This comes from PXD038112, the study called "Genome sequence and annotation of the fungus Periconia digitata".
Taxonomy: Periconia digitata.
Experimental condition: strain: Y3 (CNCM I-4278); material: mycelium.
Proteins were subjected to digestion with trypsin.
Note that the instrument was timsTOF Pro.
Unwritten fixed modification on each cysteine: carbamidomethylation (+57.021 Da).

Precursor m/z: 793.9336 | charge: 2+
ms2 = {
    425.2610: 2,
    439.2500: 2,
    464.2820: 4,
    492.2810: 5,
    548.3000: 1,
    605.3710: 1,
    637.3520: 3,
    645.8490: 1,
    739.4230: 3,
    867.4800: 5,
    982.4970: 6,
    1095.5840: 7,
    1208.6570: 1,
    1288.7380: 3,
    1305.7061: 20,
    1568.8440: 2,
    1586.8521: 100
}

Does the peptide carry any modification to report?
Yes. Present: cyclisation to pyroglutamate on the N-terminus.

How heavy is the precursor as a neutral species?
Take the m/z, subtract 1.00728, multiply what remains by 2, and you get 1585.853 Da.

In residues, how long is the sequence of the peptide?
Residues: 14.

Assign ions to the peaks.
425.2610	y3
492.2810	b5
548.3000	y9++
605.3710	b6
739.4230	y6
867.4800	y7
982.4970	y8
1095.5840	y9
1208.6570	y10
1305.7061	y11
1586.8521	parent

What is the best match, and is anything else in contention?
(-17.03)-QGLPILDQSNLLHR
Certainty: confident
Not ruled out: none

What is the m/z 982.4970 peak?
The ion observed at m/z 982.4970 is y8. It represents the last 8 residues (DQSNLLHR), charge 1+.